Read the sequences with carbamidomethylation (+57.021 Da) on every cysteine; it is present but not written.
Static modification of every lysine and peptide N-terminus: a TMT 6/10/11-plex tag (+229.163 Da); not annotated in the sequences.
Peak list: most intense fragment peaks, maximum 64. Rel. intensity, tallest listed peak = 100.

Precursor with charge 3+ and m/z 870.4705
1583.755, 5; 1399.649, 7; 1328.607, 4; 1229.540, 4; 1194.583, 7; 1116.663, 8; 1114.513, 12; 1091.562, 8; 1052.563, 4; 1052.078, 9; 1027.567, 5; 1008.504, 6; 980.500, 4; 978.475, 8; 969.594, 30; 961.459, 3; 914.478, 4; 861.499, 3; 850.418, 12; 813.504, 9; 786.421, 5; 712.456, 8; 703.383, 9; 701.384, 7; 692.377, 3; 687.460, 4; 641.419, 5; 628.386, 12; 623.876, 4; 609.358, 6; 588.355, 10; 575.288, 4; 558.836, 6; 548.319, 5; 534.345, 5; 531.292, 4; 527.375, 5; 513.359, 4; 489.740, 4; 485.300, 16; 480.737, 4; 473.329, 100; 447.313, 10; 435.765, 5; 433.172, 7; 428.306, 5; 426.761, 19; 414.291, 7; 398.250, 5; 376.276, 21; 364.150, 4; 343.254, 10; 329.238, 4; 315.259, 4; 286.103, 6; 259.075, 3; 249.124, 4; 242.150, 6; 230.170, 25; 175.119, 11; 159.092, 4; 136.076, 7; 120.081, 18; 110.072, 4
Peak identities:
y_1 +K	376.276
y_2 +P	473.329
y_3 +D	588.355
y_4 +D	703.383
y_5 +M(ox)	850.418
y_6 +Q	978.475
y_6^2+	489.740
y_7 +L	1091.562
b_1 +V	329.238
b_2 +V	428.306
b_3 +V	527.375
b_4 +N	641.419
b_5 +A	712.456
b_6 +T	813.504
b_8 +GV	969.594
b_9 +F	1116.663
y_5-64	786.421
y_6-64	914.478
y_6-17	961.459
y_6-18^2+	480.737
y_7-64	1027.567
LQ internal	242.150
FT internal	249.124
FTD internal	364.150
imm(F)	120.081
cleaved tag	230.170
Call: VVVNATGVFTDSVLQM(ox)DDPK
Probability: 99%
PTMs: oxidation on M16; Theoretical neutral mass: 2608.3824 Da; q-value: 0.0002; Protein match: Glycerol-3-phosphate dehydrogenase/oxidase (E8L03_18780, A0ABX6NJK8); Protein positions: 219-238; Neutral mass: 2608.390 Da
Apparently also in the isolation window: LAVDCGYWPLYR [z=2] - y_1 175.119, b_2 414.291, b_3 513.359, y_4 548.319, b_4 628.386, b_7 1008.504, y_8 1114.513, b_8 1194.583, y_9 1229.540, y_10 1328.607, y_11 1399.649

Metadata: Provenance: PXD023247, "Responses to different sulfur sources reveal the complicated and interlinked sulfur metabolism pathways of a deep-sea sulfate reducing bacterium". Sample source (organism): Oceanidesulfovibrio marinus. Sample conditions: run type: fraction series; strain: CS1; material: cells. Digest: trypsin. The mass spectrometer used was Q Exactive Plus, with HCD as the fragmentation method.